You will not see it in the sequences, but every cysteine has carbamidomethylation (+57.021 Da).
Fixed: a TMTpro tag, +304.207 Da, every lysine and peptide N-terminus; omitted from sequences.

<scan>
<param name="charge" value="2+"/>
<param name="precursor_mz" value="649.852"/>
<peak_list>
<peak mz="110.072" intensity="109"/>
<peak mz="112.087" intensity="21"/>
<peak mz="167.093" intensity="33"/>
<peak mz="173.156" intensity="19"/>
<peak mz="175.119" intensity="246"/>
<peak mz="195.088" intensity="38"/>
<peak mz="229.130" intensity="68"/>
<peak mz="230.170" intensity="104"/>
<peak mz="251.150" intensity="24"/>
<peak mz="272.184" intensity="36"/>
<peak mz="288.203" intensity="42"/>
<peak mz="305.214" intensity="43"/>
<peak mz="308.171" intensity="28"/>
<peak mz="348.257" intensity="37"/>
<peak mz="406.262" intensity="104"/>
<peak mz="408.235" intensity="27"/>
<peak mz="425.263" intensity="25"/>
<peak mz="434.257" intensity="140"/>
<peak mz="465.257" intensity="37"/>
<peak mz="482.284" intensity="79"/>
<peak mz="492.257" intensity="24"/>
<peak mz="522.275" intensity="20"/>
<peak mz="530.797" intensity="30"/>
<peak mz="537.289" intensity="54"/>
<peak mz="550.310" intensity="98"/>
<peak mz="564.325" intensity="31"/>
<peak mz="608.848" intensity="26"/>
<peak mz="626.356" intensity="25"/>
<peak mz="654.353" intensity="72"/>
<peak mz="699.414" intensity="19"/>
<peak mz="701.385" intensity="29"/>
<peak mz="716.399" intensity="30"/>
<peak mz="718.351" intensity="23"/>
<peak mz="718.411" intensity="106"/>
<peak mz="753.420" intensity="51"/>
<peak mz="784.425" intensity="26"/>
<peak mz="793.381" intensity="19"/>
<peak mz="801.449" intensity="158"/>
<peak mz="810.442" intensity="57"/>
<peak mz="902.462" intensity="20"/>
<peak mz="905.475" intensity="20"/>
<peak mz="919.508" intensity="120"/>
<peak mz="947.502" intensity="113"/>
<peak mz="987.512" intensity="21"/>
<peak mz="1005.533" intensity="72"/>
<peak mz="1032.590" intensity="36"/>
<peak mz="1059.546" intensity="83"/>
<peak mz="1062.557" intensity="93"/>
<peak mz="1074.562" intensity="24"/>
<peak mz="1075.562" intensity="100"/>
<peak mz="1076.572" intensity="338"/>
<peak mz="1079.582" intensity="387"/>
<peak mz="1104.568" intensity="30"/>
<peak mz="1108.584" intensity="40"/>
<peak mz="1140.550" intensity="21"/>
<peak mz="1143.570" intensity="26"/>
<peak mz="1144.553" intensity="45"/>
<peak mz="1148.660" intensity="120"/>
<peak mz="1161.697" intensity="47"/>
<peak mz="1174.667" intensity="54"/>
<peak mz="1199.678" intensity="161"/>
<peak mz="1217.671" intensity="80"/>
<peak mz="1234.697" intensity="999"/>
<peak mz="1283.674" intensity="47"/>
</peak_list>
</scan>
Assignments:
* 175.119 = y1 +R
* 288.203 = y2 +L
* 425.263 = y3 +H
* 482.284 = y4 +G
* 718.411 = y6 +HV
* 434.257 = b1 +E
* 718.351 = b3 +M(+15.99)H
* 408.235 = y3-NH3
* 465.257 = y4-NH3
* 564.325 = y5-NH3
* 701.385 = y6-NH3
* 801.449 = y7-CH4SO
* 654.353 = b3-CH4SO
* 753.420 = b4-CH4SO
* 810.442 = b5-CH4SO
* 947.502 = b6-CH4SO
* 406.262 = a1
* 110.072 = immonium H
* 112.087 = immonium R-NH3
* 305.214 = whole tag
Suggested sequence: EM(+15.99)HVGHLR
How sure: secure
Formula: C49[13C]7H92N16[15N]2O15S
Backbone bonds with an ion: 7 of 7
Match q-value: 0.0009
Protein: Arginine--tRNA ligase, cytoplasmic (RARS1, P54136)
Residues: 206-213
Order taken from the database: none

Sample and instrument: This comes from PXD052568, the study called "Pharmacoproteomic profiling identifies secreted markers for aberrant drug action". Species sampled: Homo sapiens. Enzyme used for proteolysis: trypsin.